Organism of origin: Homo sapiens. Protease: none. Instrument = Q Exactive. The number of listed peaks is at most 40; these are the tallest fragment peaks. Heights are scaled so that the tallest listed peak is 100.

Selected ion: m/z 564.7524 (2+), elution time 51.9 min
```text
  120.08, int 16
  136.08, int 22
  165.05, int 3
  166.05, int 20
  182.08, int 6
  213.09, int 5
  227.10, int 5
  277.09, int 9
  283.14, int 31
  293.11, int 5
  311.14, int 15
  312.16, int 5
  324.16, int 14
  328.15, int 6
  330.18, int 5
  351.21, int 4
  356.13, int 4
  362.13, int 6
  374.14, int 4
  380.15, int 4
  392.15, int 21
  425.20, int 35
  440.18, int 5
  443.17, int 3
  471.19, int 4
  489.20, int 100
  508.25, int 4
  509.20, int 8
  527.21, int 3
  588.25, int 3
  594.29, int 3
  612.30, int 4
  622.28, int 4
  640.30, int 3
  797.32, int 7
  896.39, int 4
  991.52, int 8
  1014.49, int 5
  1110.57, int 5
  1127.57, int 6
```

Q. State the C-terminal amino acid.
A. Methionine (M).

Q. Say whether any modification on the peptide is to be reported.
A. Yes. Reportable: oxidation on M9.

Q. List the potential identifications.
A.
#1 FYESLPPEM(ox) - 99%

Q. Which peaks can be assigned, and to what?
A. [(136.08, "Y immonium"), (166.05, "y1"), (227.10, "PE internal"), (277.09, "y2-H2O"), (283.14, "a2"), (293.11, "YE internal"), (311.14, "b2"), (324.16, "PPE internal"), (328.15, "y3-CH4SO"), (362.13, "YES-H2O internal"), (374.14, "y3-H2O"), (380.15, "YES internal"), (392.15, "y3"), (425.20, "y4-CH4SO"), (440.18, "b3"), (471.19, "y4-H2O"), (489.20, "y4"), (509.20, "b4-H2O"), (527.21, "b4"), (612.30, "a5"), (622.28, "b5-H2O"), (640.30, "b5")]

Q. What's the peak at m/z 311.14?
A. The ion observed at m/z 311.14 is b2. It represents the first 2 residues (FY), charge 1+.